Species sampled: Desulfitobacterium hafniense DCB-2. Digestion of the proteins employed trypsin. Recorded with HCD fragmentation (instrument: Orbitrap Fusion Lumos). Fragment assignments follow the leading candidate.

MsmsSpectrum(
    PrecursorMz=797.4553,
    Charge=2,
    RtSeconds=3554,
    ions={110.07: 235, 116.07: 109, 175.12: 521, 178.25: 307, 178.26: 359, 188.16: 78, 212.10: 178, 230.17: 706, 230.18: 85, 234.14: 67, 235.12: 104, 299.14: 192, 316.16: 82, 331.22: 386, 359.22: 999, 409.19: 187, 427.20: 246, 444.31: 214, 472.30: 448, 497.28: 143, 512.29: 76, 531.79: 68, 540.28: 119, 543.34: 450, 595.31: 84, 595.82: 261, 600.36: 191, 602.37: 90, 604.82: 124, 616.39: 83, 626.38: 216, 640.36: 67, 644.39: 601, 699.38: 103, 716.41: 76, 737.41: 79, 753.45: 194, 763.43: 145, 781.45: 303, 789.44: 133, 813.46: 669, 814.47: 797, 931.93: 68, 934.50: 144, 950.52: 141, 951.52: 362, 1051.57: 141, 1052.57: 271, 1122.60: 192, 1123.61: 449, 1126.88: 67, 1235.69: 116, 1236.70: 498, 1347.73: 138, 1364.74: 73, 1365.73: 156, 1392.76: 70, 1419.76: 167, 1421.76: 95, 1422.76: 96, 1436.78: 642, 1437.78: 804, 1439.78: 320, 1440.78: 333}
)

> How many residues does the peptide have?
Its length is 12 residues.

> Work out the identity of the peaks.
175.12 [y1], 602.37 [y5], 716.41 [y6], 813.46 [y7], 950.52 [y8], 1051.57 [y9], 1122.60 [y10], 1235.69 [y11], 359.22 [b1], 472.30 [b2], 543.34 [b3], 644.39 [b4], 781.45 [b5], 699.38 [y6-17], 626.38 [b4-18], 763.43 [b5-18], 595.31 [b9-18^2], 331.22 [a1], 444.31 [a2], 616.39 [a4], 753.45 [a5], 212.10 [int PN], 235.12 [int HP], 299.14 [int PNS], 427.20 [int PNSQ], 540.28 [int PNSQI], 110.07 [Imm-H], 230.17 [whole tag]

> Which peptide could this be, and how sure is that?
(tmt)-ELATHPNSQIVR (confidence 0.99)